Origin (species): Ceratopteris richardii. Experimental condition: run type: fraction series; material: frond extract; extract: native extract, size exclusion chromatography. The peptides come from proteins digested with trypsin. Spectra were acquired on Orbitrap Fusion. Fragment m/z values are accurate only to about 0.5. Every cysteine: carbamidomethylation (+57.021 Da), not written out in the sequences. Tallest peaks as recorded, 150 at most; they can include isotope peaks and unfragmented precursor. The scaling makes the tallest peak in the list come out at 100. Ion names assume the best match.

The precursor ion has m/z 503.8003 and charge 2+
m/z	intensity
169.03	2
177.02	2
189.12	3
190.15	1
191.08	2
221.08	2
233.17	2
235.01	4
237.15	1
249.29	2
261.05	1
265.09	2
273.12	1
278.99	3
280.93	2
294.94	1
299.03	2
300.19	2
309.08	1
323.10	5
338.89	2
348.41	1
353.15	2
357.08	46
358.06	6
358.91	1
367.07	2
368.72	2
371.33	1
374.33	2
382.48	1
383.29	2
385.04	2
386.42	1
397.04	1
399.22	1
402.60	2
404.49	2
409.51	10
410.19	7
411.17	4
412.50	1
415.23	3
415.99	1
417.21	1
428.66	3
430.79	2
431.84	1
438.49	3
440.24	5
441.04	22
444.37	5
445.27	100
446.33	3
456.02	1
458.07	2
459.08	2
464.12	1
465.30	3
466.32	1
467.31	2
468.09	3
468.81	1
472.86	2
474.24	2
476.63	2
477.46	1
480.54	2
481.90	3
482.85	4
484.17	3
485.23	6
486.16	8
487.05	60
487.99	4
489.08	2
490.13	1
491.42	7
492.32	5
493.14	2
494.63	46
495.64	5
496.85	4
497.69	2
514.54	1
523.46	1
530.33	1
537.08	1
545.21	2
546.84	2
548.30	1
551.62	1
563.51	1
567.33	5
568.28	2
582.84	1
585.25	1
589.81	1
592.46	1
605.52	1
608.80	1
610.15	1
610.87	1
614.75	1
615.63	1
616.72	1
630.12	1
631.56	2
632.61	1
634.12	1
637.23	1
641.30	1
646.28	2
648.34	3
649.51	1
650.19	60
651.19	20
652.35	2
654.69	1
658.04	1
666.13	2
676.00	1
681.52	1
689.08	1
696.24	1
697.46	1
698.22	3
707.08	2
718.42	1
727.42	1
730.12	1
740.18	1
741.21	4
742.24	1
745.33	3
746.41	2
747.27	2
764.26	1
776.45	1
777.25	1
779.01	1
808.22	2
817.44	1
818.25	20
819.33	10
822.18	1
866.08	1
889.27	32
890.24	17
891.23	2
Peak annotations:
y2+	189.12
y4+	357.08
y6+	567.33
b5+	440.24
b7+	650.19
b9+	818.25
b10+	889.27
prec-H2O++	494.63
y4+ M+1	358.06
y6+ M+1	568.28
b7+ M+1	651.19
b9+ M+1	819.33
b10+ M+1	890.24
First choice: VPATAPLPAAV (0.95)
PTMs: none
Molecular formula: C47H79N11O13
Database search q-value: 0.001
From protein: AAA+ ATPase domain-containing protein (KP509_22G054100, A0A8T2S842)
Taxon: Ceratopteris richardii
Measured neutral mass: 1005.586 Da